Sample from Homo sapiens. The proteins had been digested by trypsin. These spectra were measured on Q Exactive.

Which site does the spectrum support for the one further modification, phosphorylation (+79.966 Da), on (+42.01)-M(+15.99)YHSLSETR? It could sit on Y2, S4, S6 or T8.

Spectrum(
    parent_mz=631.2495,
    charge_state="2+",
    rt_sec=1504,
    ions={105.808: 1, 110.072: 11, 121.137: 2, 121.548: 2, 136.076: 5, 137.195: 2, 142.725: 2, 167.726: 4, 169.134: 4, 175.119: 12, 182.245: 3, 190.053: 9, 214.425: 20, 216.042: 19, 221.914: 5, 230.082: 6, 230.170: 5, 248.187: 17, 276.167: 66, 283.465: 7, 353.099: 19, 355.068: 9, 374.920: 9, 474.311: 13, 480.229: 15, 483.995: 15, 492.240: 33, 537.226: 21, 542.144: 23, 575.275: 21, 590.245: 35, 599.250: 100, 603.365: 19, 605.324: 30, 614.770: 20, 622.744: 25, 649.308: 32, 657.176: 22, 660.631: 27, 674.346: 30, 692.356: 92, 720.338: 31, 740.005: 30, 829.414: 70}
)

Compatible with y6 at 692.356 and y7 at 829.414: Y2. Not compatible: S4. y4 at 492.240, y6 at 692.356 and y7 at 829.414 can be matched with the modification on Y2, but not with it on S6. ion(s): y2 at 276.167, y6 at 692.356 and y7 at 829.414 | fits: Y2 | does not fit: T8. Y2 is the site: (+42.01)-M(+15.99)Y(+79.97)HSLSETR.

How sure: almost certain
Peaks accounted for: y1 = 175.12, y2 = 276.17, y4 = 492.24, y5 = 605.32, y6 = 692.36, y7 = 829.41, b1 = 190.05, b4 = 657.18, y6-H2O = 674.35, a3 = 542.14, precursor-CH4SO 2+ = 599.25, immonium H = 110.07, immonium Y = 136.08, immonium Y(ph) = 216.04